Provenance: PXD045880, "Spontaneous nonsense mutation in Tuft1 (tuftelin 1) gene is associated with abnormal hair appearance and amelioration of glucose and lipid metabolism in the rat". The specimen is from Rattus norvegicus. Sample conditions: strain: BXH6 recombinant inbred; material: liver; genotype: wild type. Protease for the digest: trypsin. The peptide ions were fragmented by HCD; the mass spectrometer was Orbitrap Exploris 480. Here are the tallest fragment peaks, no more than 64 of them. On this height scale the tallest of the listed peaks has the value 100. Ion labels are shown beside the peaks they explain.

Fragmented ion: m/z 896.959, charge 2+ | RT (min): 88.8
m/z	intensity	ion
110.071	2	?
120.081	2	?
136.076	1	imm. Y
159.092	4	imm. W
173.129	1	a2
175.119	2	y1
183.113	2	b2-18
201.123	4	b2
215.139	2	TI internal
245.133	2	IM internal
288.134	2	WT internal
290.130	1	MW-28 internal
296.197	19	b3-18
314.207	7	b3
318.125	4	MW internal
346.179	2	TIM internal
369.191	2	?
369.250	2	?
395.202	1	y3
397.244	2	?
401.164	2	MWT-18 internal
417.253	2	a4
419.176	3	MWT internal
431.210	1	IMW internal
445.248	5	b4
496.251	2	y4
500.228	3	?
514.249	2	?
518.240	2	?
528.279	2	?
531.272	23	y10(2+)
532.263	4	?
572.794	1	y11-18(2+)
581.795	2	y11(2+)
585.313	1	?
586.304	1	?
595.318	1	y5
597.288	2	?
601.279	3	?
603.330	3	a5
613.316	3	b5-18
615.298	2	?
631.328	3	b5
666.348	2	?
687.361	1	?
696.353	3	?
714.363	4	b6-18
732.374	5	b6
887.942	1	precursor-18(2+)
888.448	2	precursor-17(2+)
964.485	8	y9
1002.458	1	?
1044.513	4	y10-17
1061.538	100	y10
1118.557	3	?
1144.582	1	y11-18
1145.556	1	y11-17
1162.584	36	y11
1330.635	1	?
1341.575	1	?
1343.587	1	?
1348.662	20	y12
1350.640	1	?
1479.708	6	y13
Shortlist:
- VTIMWTPPNSAVTGYR - high, 99%
Molecular formula: C81H125N21O23S | Bonds covered: 10 of 15 | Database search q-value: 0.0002 | Protein: Fibronectin (Fn1, P04937) | Taxon: Rattus norvegicus